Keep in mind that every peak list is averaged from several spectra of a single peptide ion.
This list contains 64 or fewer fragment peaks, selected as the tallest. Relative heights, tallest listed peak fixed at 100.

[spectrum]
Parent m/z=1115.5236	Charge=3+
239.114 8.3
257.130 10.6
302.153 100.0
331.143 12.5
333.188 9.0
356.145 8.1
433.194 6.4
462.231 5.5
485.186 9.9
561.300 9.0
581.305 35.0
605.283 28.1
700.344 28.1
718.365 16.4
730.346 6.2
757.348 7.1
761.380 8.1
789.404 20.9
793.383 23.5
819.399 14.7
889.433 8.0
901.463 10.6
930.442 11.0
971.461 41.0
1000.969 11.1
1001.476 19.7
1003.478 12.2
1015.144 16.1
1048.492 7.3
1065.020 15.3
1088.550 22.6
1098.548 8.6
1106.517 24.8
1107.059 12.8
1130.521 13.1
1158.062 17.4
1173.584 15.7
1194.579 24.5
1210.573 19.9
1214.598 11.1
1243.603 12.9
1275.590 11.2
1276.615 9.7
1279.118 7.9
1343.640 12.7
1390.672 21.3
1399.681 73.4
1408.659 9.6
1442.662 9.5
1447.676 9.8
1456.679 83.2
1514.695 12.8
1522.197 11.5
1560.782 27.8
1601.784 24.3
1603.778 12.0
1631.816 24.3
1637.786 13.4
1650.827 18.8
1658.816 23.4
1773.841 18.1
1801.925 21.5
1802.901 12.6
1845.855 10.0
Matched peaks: 333.188 is y3 +SAR, 462.231 is y4 +E, 561.300 is y5 +V, 761.380 is y7 +AE, 889.433 is y8 +Q, 1003.478 is y9 +N, 1173.584 is y11 +GL, 1399.681 is y13 +PE, 700.344 is y13^2+, 1637.786 is y15 +TH, 819.399 is y15^2+, 1000.969 is y18^2+ +TFD, 1065.020 is y19^2+ +K, 1158.062 is y20^2+ +W, 1214.598 is y21^2+ +L, 1279.118 is y22^2+ +E, 1343.640 is y23^2+ +E, 1456.679 is y25^2+ +PE, 1522.197 is y26^2+ +M, 1015.144 is y26^3+, 302.153 is b3 +MAV, 433.194 is b4 +M, 1098.548 is y10-H2O, 1447.676 is y25-H2O^2+, 239.114 is internal TH, 356.145 is internal PEE, 485.186 is internal PEEE, 1001.476 is y18^2+ isotope
Best match: MAVMPEEELWKTFDTHPEGLNQAEVESAR (0.99)
Mods: none; Calculated monoisotopic mass: 3343.5489 Da; Intensity explained: 47%; Cleavages seen: 17 of 28; Source protein: Magnesium-transporting ATPase, P-type 1 (mgtA, P0ABB8); Residues: 45-73; Species: Escherichia coli; Order taken from the database: M1-V3, P5-E6, T12-D14, T15-H16, P17-E18, G19-L20, A23-E24, S27-R29

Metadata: Derived from Escherichia coli. The method of fragmentation was HCD.